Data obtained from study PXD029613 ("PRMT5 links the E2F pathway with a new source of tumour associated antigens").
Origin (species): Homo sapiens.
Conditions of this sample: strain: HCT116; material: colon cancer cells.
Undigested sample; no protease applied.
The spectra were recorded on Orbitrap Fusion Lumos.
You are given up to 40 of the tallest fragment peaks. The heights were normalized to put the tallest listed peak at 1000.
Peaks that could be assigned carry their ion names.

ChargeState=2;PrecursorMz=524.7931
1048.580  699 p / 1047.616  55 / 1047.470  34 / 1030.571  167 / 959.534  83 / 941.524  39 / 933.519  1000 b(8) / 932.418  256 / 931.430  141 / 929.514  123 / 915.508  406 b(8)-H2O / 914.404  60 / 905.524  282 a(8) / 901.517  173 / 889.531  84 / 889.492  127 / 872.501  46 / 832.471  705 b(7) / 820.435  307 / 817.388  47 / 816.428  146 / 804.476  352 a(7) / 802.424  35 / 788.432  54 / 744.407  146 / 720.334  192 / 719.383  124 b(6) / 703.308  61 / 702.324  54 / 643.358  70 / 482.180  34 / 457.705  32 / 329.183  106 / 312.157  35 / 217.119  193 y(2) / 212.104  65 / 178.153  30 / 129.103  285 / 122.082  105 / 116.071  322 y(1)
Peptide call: KERASFITP, probability 90%
Modifications: none
Calculated monoisotopic mass: 1047.5713 Da
Error: +0.3 ppm
Explained intensity: 56%
Cleavages seen: 3 of 8
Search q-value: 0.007
Organism: Homo sapiens
Neutral mass: 1047.572 Da
Order not shown by the fragments: K1-F6
Further peaks fit a co-eluting peptide: RELPFTKSA/2 at m/z 524.79, with b(5) 643.358, b(6) 744.407, b(7) 872.501, b(8) 959.534